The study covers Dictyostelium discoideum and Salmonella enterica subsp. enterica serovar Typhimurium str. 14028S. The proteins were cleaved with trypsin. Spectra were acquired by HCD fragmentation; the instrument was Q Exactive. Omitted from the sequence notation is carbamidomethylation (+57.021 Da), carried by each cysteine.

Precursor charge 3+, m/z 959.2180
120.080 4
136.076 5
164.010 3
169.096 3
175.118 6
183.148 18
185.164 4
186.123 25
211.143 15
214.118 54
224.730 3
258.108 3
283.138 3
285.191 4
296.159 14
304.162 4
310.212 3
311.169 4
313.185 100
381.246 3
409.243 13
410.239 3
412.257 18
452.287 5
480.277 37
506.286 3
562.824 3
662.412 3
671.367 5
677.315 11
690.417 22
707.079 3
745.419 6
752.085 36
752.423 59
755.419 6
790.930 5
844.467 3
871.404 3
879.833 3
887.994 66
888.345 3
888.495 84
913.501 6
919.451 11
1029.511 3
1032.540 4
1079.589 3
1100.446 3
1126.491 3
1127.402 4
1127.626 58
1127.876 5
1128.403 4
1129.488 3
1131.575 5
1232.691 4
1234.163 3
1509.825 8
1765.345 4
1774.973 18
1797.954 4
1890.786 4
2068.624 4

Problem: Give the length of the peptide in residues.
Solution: 27 amino acid residues.

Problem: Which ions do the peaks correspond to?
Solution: {"120.080": "immonium F", "169.096": "int AP", "175.118": "y1", "183.148": "int PL-CO", "186.123": "a2", "211.143": "int PL", "214.118": "b2", "285.191": "a3", "296.159": "b3-NH3", "304.162": "y2", "310.212": "int VPL", "313.185": "b3", "381.246": "int APIV", "409.243": "int LPPT", "412.257": "b4", "480.277": "int PPTLA", "671.367": "y11^2", "677.315": "y5", "755.419": "y13^2", "790.930": "y14^2", "887.994": "y16^2", "888.495": "y16^2 13C", "919.451": "y7", "1032.540": "y8", "1127.626": "y21^2", "1232.691": "y23^2", "1509.825": "y13", "1774.973": "y16"}

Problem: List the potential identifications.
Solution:
* NVVVPLPPTLAPPAPAPIVINKPFEER: confident